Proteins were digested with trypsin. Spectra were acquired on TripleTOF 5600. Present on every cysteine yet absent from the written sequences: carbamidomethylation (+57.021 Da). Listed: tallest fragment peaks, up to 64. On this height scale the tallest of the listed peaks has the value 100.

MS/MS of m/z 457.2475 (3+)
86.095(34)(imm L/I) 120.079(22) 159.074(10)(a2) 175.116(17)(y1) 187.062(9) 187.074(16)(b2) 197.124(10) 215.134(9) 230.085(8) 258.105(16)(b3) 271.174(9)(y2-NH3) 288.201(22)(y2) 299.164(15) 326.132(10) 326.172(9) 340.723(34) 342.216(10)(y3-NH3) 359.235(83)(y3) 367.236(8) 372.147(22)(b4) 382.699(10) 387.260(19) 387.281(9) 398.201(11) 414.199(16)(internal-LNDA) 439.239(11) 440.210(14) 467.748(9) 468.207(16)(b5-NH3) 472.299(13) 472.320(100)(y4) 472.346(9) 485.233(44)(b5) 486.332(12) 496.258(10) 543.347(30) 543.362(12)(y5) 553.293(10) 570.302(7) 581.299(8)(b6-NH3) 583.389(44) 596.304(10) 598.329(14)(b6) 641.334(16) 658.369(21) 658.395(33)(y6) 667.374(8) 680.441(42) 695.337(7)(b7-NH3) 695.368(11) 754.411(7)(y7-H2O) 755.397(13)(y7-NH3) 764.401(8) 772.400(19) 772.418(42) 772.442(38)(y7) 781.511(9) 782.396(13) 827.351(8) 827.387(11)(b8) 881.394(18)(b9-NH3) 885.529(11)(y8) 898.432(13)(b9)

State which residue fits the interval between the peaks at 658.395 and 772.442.
The interval measures 114.047 and matches asparagine (N), residue mass 114.043.

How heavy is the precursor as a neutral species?
(m/z − 1.00728) × 3 = 1368.721 Da.

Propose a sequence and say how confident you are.
DAANLLNDALAIR (prob. 99%)

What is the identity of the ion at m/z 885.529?
The m/z 885.529 peak is y8, meaning the last 8 residues (LNDALAIR), charge 1+.